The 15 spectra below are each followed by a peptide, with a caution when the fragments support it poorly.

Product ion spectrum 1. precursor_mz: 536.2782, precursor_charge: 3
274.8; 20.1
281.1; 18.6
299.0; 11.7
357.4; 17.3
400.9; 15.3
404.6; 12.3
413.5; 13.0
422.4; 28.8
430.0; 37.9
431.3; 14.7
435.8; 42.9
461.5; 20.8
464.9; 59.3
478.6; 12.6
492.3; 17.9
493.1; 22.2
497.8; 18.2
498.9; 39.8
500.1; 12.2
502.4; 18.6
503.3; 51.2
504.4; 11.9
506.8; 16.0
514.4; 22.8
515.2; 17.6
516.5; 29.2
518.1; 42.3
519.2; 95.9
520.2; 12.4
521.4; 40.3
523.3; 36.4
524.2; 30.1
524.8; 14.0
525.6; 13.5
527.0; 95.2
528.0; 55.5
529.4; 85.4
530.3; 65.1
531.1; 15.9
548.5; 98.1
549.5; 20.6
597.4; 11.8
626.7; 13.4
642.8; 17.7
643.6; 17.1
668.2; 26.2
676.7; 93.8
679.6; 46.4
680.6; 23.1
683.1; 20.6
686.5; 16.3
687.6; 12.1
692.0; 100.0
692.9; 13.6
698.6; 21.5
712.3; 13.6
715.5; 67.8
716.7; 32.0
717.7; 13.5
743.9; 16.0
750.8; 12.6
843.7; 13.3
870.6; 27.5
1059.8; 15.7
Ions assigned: 548.5 y4, 274.8 y4²⁺, 679.6 y5, 461.5 y8²⁺, 676.7 y12²⁺, 503.3 y13³⁺, 686.5 b6, 400.9 b8²⁺, 464.9 b9²⁺, 549.5 y4+i, 680.6 y5+i
Putative IDs:
1) VRPGFEGGQMPLYR	0.98
Modifications: none | Molecular formula: C72H111N21O19S | Precursor mass error: +2.6 ppm

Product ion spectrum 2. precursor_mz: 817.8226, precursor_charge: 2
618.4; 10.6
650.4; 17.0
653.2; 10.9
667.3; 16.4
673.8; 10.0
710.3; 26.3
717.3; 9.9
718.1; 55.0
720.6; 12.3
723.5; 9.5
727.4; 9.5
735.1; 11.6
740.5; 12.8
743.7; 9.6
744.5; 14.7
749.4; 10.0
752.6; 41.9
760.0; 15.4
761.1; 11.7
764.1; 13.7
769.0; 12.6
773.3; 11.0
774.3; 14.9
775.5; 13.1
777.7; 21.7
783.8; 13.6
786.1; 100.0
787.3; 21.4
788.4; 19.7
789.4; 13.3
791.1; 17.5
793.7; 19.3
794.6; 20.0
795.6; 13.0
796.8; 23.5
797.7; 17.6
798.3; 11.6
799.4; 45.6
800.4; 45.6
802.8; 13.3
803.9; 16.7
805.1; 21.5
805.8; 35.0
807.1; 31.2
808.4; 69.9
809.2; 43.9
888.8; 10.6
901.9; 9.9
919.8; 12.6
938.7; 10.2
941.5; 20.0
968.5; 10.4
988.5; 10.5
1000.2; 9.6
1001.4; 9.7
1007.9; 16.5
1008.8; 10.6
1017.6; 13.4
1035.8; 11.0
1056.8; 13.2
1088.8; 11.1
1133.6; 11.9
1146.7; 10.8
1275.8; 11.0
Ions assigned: 740.5 y5, 752.6 y11²⁺, 618.4 b5, 808.4 precursor-H2O²⁺
Putative IDs:
1) MPMEENYWEM[+15.9949]MK	0.50
2) MPMEENYWEMM[+15.9949]K	0.40

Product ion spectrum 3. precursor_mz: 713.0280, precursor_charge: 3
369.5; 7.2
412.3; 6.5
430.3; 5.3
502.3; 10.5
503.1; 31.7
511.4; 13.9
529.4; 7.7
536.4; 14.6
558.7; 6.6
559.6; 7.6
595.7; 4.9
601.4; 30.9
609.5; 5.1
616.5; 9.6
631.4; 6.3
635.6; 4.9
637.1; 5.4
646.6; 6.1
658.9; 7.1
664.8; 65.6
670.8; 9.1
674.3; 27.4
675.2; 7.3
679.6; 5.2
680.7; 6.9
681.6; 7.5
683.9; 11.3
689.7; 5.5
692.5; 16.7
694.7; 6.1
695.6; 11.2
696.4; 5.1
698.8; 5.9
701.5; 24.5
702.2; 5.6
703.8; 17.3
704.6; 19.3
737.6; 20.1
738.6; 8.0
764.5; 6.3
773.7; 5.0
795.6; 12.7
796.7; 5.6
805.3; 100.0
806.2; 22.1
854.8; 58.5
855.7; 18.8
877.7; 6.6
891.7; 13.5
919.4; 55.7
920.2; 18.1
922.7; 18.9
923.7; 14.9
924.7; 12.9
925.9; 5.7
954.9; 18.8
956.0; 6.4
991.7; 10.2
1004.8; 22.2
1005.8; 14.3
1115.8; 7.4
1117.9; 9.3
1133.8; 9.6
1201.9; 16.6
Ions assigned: 737.6 y6, 369.5 y6²⁺, 1004.8 y9, 503.1 y9²⁺, 1117.9 y10, 559.6 y10²⁺, 674.3 y12²⁺, 805.3 y14²⁺, 854.8 y15²⁺, 919.4 y16²⁺, 954.9 y17²⁺, 670.8 y18³⁺, 430.3 b5, 529.4 b6, 692.5 b7, 1133.8 b11, 412.3 b5-H2O, 635.6 b13-H2O²⁺, 738.6 y6+i, 1005.8 y9+i
Putative IDs:
1) AGTAEVYVDNLPGLPDNVHR	0.99
Modifications: none | Molecular formula: C93H145N27O31 | Precursor mass error: +1.0 ppm

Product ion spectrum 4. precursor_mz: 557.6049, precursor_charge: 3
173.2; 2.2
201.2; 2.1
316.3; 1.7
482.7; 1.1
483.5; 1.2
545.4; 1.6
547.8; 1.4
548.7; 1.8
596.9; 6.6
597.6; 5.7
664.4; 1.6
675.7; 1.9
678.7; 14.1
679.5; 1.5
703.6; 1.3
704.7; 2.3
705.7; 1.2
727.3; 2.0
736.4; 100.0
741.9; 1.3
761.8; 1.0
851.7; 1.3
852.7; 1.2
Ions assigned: 596.9 y11²⁺, 678.7 y12²⁺, 201.2 b2, 173.2 a2
Putative IDs:
1) SLDYGANFAHMLGFK	0.60

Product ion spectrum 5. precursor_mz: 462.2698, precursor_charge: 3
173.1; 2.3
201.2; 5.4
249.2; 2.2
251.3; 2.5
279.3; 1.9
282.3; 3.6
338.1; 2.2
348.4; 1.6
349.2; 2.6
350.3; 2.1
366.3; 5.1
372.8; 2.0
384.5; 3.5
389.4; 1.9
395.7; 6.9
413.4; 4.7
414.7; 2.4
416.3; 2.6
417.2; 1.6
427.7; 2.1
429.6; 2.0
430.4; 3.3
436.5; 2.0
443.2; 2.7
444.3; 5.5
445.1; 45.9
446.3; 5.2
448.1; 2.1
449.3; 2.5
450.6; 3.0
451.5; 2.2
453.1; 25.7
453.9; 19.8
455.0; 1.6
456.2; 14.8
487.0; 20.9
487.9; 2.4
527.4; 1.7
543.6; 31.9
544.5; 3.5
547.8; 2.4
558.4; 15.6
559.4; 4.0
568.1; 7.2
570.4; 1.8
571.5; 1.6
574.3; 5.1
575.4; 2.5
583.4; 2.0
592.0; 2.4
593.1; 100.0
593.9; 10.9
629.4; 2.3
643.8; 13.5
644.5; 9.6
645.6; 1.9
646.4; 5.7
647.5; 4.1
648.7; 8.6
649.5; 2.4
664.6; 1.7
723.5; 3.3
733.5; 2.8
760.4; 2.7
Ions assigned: 583.4 y6, 487.0 y9²⁺, 543.6 y10²⁺, 593.1 y11²⁺, 643.8 y12²⁺, 201.2 b2, 173.1 a2, 456.2 precursor-H2O³⁺
Putative IDs:
1) VTVIFNQGPKPGK	0.95
Modifications: none | Molecular formula: C64H105N17O17 | Precursor mass error: +0.1 ppm

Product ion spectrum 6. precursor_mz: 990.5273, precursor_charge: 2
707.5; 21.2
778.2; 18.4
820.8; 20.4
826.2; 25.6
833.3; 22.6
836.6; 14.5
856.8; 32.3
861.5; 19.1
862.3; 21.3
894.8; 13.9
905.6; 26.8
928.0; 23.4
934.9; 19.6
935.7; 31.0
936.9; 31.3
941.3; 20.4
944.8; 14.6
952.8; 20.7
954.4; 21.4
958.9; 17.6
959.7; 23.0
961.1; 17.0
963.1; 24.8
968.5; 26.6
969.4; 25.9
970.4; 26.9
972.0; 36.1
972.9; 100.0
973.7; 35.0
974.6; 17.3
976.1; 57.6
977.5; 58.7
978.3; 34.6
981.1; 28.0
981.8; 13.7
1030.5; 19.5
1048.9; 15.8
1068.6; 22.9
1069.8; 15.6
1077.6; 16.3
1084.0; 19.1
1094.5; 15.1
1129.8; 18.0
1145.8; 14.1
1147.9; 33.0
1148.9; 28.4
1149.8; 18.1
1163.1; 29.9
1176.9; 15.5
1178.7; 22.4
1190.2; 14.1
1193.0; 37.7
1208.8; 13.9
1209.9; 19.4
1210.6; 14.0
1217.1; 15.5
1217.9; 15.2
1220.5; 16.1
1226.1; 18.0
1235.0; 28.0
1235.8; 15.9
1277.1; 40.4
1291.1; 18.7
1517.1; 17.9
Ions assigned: 820.8 y7, 935.7 y8, 1048.9 y9, 1147.9 y10, 1277.1 y11, 826.2 y14²⁺, 1517.1 b13, 1129.8 y10-H2O, 981.8 precursor-H2O²⁺, 1148.9 y10+i
Putative IDs:
1) LTDNLFEVIDKLDFAAR	0.90
Modifications: none | Molecular formula: C90H142N22O28 | Precursor mass error: +1.8 ppm | From protein: Oxygen-evolving enhancer protein 3 (SELMODRAFT_106248, D8S1M9)

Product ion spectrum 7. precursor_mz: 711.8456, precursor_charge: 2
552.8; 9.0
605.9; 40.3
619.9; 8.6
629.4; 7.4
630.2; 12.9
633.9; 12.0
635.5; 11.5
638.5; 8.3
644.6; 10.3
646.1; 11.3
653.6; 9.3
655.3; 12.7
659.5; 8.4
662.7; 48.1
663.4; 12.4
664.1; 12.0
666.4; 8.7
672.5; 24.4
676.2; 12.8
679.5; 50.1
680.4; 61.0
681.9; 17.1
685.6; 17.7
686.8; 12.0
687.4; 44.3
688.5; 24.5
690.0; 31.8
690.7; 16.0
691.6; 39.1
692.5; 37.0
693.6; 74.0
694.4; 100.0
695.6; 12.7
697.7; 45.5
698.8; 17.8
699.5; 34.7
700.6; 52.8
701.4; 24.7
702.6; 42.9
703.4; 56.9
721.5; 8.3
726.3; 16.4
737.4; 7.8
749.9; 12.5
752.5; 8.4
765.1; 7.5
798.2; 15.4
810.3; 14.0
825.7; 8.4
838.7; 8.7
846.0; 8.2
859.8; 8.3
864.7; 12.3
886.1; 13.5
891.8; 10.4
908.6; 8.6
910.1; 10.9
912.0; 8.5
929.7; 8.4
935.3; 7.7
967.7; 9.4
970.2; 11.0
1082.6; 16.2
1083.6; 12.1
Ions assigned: 737.4 y6, 1082.6 y9, 605.9 y10²⁺, 662.7 y11²⁺, 702.6 precursor-H2O²⁺, 1083.6 y9+i
Putative IDs:
1) VLKDETTMDENK	0.95
Modifications: none | Molecular formula: C58H99N15O24S | Precursor mass error: +4.1 ppm

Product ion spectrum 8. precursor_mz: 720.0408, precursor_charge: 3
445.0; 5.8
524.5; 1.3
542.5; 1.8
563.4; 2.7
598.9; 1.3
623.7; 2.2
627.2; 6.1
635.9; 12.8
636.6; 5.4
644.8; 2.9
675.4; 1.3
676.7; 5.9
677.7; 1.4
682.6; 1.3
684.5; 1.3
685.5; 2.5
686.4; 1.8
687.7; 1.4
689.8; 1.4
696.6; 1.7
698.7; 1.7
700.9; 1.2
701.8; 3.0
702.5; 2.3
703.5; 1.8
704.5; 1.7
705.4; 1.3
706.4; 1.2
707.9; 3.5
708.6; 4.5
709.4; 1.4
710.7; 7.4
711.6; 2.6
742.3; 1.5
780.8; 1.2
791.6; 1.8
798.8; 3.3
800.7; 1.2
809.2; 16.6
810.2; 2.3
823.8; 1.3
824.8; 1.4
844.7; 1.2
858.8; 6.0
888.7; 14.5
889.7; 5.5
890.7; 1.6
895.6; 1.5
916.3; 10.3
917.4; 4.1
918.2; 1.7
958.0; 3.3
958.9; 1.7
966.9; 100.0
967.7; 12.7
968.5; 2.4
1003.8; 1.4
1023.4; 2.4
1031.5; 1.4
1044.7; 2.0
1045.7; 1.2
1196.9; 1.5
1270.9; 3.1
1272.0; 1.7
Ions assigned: 563.4 y5, 888.7 y8, 445.0 y8²⁺, 623.7 y11²⁺, 809.2 y15²⁺, 858.8 y16²⁺, 916.3 y17²⁺, 966.9 y18²⁺, 1023.4 y19²⁺, 1270.9 b12, 635.9 b12²⁺, 798.8 b15²⁺, 627.2 b12-H2O²⁺, 685.5 a7, 889.7 y8+i, 1272.0 b12+i
Putative IDs:
1) LITDVGNTVNKDPDIGDLMK	0.99
Modifications: none | Molecular formula: C92H156N24O33S | Precursor mass error: +0.8 ppm | From protein: Alpha-1,4 glucan phosphorylase (PHS1, D8SZZ5)

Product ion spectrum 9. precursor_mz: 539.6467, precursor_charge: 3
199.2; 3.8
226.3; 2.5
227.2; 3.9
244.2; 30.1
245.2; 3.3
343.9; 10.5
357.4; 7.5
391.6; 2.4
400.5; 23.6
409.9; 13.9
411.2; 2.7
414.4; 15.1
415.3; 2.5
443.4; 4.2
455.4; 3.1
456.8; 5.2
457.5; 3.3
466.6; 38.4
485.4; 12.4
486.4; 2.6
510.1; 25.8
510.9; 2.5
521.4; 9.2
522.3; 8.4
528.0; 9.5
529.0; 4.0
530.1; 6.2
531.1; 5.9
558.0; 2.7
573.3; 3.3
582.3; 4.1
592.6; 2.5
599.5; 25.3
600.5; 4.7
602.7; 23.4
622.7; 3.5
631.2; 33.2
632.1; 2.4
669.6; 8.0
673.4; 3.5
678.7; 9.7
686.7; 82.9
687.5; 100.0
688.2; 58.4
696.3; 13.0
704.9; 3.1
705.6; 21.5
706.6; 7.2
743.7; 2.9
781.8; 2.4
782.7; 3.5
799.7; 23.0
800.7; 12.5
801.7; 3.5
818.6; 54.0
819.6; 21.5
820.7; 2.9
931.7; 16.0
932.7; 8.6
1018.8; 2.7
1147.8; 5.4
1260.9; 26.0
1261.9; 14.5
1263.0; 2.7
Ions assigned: 244.2 y2, 357.4 y3, 414.4 y4, 485.4 y5, 599.5 y6, 686.7 y7, 343.9 y7²⁺, 799.7 y8, 400.5 y8²⁺, 456.8 y9²⁺, 696.3 y13²⁺, 455.4 b4, 705.6 b6, 818.6 b7, 409.9 b7²⁺, 931.7 b8, 466.6 b8²⁺, 1018.8 b9, 510.1 b9²⁺, 602.7 b11²⁺, 1260.9 b12, 631.2 b12²⁺, 226.3 y2-H2O, 558.0 b10-H2O²⁺, 678.7 b13-H2O²⁺, 687.5 b13²⁺ or b6-H2O, 415.3 y4+i, 486.4 y5+i, 600.5 y6+i, 706.6 b6+i, 800.7 y8+i, 819.6 b7+i, 932.7 b8+i, 1261.9 b12+i
Putative IDs:
1) LLDLSYLLSNAGLPK	0.99
Modifications: none | Molecular formula: C75H125N17O22 | Precursor mass error: -0.1 ppm

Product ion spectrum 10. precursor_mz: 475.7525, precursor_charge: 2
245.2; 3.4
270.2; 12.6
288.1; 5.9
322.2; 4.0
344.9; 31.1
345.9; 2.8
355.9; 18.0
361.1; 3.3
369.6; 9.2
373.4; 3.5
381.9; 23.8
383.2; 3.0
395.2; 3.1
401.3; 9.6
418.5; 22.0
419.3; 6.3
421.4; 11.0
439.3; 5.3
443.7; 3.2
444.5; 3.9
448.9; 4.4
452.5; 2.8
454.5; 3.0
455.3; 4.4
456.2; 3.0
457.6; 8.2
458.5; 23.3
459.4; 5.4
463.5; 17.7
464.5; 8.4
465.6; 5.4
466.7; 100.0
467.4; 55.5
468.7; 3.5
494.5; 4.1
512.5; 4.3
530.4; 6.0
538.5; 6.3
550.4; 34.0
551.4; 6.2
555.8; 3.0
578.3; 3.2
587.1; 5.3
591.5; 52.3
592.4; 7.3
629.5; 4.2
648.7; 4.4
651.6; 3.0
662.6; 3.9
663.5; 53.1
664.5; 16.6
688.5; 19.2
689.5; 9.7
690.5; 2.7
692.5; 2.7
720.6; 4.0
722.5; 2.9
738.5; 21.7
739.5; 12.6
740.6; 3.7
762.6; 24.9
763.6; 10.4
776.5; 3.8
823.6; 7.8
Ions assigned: 322.2 y2, 421.4 y3, 550.4 y4, 663.5 y5, 762.6 y6, 381.9 y6²⁺, 401.3 b4, 530.4 b5, 629.5 b6, 776.5 b7, 270.2 b3-H2O, 466.7 precursor-H2O²⁺, 551.4 y4+i, 664.5 y5+i, 763.6 y6+i
Putative IDs:
1) STVLEVM[+15.9949]R	0.99
Modifications: oxidation on M7 | Molecular formula: C39H71N11O14S | Precursor mass error: +0.2 ppm

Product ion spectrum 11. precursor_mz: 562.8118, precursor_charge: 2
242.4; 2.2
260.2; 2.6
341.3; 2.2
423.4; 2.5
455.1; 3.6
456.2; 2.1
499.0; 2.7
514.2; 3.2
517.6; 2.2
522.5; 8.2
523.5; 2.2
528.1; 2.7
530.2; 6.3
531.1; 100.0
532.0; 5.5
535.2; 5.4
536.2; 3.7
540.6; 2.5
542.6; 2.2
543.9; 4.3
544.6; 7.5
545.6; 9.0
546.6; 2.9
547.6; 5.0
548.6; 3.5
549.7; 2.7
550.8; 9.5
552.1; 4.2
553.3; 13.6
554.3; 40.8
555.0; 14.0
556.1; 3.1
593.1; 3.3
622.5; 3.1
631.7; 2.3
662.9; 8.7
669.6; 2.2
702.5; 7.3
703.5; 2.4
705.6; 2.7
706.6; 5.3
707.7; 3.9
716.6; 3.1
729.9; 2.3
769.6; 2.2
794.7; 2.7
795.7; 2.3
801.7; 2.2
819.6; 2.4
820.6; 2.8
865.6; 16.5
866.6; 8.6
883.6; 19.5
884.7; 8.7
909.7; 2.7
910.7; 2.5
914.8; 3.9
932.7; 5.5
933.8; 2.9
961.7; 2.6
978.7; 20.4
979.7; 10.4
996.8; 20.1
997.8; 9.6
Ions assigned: 423.4 y3, 622.5 y6, 769.6 y7, 883.6 y8, 996.8 y9, 702.5 b7, 865.6 b8, 978.7 b9, 961.7 b9-NH3, 703.5 b7+i, 884.7 y8+i, 997.8 y9+i
Putative IDs:
1) KLNM[+15.9949]GAAYLK	0.99
Modifications: oxidation on M4 | Molecular formula: C50H85N13O14S | Precursor mass error: +2.7 ppm | From protein: Cupin type-1 domain-containing protein (SELMODRAFT_159799, D8SZZ4)

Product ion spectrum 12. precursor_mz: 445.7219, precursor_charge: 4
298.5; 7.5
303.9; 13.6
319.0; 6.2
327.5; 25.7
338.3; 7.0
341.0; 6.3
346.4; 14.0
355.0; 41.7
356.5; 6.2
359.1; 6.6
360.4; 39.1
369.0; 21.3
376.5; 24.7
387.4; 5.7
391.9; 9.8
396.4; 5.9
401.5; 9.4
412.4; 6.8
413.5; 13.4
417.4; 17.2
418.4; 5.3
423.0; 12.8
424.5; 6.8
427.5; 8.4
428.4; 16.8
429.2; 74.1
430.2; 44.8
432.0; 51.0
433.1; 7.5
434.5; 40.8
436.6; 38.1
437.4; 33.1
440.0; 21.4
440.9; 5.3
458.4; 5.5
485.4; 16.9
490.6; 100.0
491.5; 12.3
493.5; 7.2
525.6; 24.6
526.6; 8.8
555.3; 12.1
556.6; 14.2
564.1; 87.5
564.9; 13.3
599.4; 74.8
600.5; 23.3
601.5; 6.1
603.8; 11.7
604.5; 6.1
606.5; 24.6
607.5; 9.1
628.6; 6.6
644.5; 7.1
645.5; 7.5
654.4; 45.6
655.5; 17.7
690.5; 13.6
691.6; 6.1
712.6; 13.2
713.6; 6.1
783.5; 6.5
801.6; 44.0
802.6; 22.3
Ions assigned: 458.4 y4, 355.0 y6²⁺, 490.6 y9²⁺, 564.1 y10²⁺, 376.5 y10³⁺, 628.6 y11²⁺, 556.6 y15³⁺, 396.4 b4, 525.6 b5, 654.4 b6, 801.6 b7, 690.5 y6-H2O, 783.5 b7-H2O, 526.6 b5+i, 655.5 b6+i, 802.6 b7+i
Putative IDs:
1) IPGQEEFVGDLHHSSK	0.99
Modifications: none | Molecular formula: C78H118N22O26 | Precursor mass error: -0.2 ppm

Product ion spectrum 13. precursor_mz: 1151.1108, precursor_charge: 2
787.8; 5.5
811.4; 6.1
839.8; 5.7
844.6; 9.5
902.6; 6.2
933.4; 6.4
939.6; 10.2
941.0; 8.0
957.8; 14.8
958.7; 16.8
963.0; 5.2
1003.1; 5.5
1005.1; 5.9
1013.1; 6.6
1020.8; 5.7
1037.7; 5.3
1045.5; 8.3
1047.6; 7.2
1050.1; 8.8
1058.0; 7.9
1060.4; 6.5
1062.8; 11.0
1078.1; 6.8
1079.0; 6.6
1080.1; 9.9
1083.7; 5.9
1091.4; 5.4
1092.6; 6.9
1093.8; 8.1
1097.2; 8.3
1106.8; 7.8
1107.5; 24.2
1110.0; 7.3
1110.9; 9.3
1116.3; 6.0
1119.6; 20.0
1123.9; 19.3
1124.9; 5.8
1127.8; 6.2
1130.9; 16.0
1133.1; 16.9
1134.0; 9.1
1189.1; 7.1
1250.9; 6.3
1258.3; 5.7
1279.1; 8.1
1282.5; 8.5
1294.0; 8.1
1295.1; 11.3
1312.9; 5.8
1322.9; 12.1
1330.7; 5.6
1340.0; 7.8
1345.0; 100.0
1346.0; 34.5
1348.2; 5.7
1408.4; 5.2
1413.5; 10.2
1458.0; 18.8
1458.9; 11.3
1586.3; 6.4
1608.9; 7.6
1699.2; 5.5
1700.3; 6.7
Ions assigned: 1345.0 y12, 1458.0 y13, 1699.2 y15, 844.6 b8, 957.8 b9, 1340.0 b13, 939.6 b9-H2O, 1037.7 b10-NH3, 1093.8 b11-H2O, 1322.9 b13-NH3, 1346.0 y12+i, 1458.9 y13+i, 1700.3 y15+i
Putative IDs:
1) FLGGDLLQLPGLDGM[+15.9949]IDEIIR	0.90
Modifications: oxidation on M15 | Molecular formula: C103H169N25O32S | Precursor mass error: -0.7 ppm

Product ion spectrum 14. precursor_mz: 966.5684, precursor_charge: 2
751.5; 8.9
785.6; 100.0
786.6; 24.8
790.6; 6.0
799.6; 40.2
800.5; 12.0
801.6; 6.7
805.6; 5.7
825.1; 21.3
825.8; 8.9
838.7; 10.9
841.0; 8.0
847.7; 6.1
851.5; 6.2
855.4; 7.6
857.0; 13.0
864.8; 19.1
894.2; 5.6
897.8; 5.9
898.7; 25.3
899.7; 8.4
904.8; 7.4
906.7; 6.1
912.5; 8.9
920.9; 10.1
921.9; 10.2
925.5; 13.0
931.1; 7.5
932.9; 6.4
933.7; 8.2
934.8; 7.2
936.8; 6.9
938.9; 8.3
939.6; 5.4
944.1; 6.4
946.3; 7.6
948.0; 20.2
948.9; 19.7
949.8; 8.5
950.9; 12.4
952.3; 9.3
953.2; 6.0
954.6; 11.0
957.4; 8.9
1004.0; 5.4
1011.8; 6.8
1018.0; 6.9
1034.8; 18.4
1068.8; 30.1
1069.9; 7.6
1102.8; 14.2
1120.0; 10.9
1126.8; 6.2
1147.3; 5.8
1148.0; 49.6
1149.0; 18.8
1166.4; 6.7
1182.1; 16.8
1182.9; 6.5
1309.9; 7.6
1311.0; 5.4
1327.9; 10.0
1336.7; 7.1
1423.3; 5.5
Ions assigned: 785.6 y8, 898.7 y9, 1011.8 y10, 1068.8 y11, 1309.9 y13, 825.1 y16²⁺, 864.8 b8, 921.9 b9, 1034.8 b10, 1148.0 b11, 847.7 b8-NH3, 904.8 b9-NH3, 786.6 y8+i, 899.7 y9+i, 1069.9 y11+i, 1149.0 b11+i, 1311.0 y13+i
Putative IDs:
1) LGLPELQLGIIPGLGGTQR	0.90
Modifications: none | Molecular formula: C87H150N24O25 | Precursor mass error: +1.0 ppm

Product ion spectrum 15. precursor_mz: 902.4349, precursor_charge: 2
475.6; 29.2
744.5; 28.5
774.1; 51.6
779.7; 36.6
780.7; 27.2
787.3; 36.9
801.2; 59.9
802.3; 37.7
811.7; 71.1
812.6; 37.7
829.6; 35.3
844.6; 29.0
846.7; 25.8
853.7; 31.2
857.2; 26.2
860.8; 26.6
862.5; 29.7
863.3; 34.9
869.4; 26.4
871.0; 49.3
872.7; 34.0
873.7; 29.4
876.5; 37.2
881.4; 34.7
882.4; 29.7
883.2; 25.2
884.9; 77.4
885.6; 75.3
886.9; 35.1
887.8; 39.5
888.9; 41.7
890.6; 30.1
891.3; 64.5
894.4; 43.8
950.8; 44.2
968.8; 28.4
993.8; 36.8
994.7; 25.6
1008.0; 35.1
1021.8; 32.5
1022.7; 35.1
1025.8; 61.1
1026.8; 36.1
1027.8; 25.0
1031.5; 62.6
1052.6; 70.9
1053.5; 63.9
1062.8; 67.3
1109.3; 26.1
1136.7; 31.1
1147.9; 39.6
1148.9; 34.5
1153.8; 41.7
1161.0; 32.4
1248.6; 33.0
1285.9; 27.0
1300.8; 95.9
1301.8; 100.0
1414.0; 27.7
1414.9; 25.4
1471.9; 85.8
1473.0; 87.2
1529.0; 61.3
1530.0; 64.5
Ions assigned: 811.7 y6, 1025.8 y8, 1153.8 y9, 1300.8 y10, 1414.0 y11, 1529.0 y12, 779.7 b6, 993.8 b8, 1285.9 b10, 1471.9 b12, 812.6 y6+i, 994.7 b8+i, 1026.8 y8+i, 1414.9 y11+i, 1473.0 b12+i, 1530.0 y12+i
Putative IDs:
1) FKDIFQDVYEADWK	0.99
Modifications: none | Molecular formula: C86H118N18O25 | Precursor mass error: +2.0 ppm

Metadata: The sample under study is from Selaginella moellendorffii. The protease used was trypsin. Instrument = Orbitrap Fusion Lumos. MS2 resolution: low (0.5 m/z tolerance).